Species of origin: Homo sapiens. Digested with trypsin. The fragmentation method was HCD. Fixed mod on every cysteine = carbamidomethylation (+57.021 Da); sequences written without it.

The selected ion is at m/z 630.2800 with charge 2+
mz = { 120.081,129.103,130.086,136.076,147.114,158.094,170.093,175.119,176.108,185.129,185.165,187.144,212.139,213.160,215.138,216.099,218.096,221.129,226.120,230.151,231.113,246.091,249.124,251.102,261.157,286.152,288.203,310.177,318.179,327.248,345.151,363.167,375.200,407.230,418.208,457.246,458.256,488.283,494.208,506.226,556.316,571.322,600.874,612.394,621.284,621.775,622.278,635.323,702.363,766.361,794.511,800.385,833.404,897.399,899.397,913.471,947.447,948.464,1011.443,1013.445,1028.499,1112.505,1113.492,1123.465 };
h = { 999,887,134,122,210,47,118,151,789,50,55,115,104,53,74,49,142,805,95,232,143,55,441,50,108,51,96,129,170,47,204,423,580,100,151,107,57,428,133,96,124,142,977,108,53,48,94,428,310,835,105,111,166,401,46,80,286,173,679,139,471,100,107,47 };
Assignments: 120.081 -> Imm-F, 129.103 -> y1-H2O, 130.086 -> y1-NH3, 147.114 -> y1, 216.099 -> internal TN, 218.096 -> internal NM-CO, 221.129 -> a2, 231.113 -> b2-H2O, 246.091 -> internal NM, 249.124 -> b2, 261.157 -> y2, 318.179 -> y3, 363.167 -> b3, 375.200 -> y4, 488.283 -> y5, 494.208 -> b4, 506.226 -> y9^2, 571.322 -> y6-CH4SO, 621.284 -> precursor-H2O^2, 621.775 -> precursor-NH3^2, 635.323 -> y6, 702.363 -> y7-CH4SO, 766.361 -> y7, 833.404 -> y8-CH4SO, 897.399 -> y8, 947.447 -> y9-CH4SO, 1011.443 -> y9
Best hit: FTNMMM(+15.99)IGGNK (fairly confident)
Formula: C52H86N14O16S3
Calculated monoisotopic mass: 1258.5508 Da
Protein: Small ribosomal subunit protein uS7m (MRPS7, Q9Y2R9)
Species: Homo sapiens
Neutral mass: 1258.545 Da